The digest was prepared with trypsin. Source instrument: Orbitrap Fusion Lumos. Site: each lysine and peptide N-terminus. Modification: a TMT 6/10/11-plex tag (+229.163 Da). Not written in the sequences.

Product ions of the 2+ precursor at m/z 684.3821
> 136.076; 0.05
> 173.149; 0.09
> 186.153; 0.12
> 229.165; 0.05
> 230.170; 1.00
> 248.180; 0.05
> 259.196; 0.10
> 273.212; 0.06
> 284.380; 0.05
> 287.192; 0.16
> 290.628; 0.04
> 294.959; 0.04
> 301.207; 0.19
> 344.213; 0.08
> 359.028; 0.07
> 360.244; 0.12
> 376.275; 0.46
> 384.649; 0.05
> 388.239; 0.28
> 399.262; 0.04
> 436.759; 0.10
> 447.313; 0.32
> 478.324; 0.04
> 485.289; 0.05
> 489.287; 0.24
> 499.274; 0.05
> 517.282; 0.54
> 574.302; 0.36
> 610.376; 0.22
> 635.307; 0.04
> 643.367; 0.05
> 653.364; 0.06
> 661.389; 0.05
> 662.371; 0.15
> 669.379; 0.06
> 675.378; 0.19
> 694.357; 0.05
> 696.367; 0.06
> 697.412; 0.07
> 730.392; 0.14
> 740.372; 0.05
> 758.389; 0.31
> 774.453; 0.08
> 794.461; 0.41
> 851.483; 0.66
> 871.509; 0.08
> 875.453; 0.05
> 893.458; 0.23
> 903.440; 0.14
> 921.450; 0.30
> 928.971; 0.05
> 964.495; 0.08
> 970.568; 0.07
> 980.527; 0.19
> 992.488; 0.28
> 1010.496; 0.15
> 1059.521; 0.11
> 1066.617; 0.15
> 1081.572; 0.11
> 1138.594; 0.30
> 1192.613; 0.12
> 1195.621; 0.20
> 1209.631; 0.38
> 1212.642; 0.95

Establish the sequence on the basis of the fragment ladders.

Precursor m/z 684.3821, charge 2+, neutral mass 1366.750 Da.

Start at 19.018 (water plus a proton) and follow the y series from the C-terminus:
y1 376.275: +357.257 = K(+229.16)
y2 447.313: +71.038 = A
y3 610.376: +163.063 = Y
y4 697.412: +87.036 = S
y5 794.461: +97.049 = P
y6 851.483: +57.022 = G
y7 980.527: +129.044 = E
y8 1081.572: +101.045 = T
Going from the last y ion to the whole peptide (MH+): 286.18 = G with the terminal +229.16

b ladder (N-terminus first), start = proton (1.007):
b1 287.192: +286.185 = G with the terminal +229.16
b2 388.239: +101.047 = T
b3 517.282: +129.043 = E
b4 574.302: +57.020 = G
b6 758.389: +184.087 = possibly P + S
b7 921.450: +163.061 = Y
b8 992.488: +71.038 = A
The whole peptide (MH+ - H2O) lies 357.26 above the last b ion, matching K(+229.16)

The peptide assignment is GTEGPSYAK, for which the calculated mass is 1366.750 Da.

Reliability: very strong, 99%
Interpreted peaks: 136.08 (imm. Y) | 230.17 (tag ion) | 259.20 (a1+) | 287.19 (b1+) | 360.24 (a2+) | 376.28 (y1+) | 388.24 (b2+) | 447.31 (y2+) | 489.29 (a3+) | 499.27 (b3-H2O+) | 517.28 (b3+) | 574.30 (b4+) | 610.38 (y3+) | 675.38 (parent-H2O++) | 697.41 (y4+) | 730.39 (a6+) | 740.37 (b6-H2O+) | 758.39 (b6+) | 794.46 (y5+) | 851.48 (y6+) | 893.46 (a7+) | 903.44 (b7-H2O+) | 921.45 (b7+) | 964.50 (a8+) | 980.53 (y7+) | 992.49 (b8+) | 1081.57 (y8+)